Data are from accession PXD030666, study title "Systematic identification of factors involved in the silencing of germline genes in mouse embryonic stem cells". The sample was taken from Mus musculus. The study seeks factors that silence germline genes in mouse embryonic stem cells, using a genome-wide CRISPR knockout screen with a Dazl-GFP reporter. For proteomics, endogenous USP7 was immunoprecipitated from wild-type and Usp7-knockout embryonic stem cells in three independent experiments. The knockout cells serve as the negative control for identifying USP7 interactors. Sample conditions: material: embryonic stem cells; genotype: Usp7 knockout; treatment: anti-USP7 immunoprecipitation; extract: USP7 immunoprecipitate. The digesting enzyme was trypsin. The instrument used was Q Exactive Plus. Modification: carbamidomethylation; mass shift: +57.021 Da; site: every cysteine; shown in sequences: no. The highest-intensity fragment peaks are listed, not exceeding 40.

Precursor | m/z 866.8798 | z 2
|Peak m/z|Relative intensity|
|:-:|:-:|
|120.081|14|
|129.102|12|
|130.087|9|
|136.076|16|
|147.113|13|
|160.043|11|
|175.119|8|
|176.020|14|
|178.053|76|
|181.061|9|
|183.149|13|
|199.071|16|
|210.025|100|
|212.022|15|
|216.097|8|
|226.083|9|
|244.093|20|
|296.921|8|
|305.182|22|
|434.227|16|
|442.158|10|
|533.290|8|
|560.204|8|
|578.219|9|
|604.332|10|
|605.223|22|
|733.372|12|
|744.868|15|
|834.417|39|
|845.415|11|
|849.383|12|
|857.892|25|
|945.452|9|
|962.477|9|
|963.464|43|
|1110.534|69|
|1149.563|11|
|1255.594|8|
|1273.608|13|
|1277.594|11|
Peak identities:
  147.113 y1
  305.182 y3
  434.227 y4
  533.290 y5
  604.332 y6
  733.372 y7
  834.417 y8
  963.464 y9
  1110.534 y10
  1273.608 y11
  129.102 y1-18
  130.087 y1-17
  945.452 y9-18
  1255.594 y11-18
  199.071 b2-18
  442.158 b4-18
  605.223 b5-18
  216.097 int(EN-28)
  226.083 int(EN-18)
  244.093 int(EN)
  120.081 F immonium
  136.076 Y immonium
ID: ESENYFETEAVESAK - confident, 99%
Matched intensity: 52%
Bond coverage: 10 of 14
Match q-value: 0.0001
Organism: Mus musculus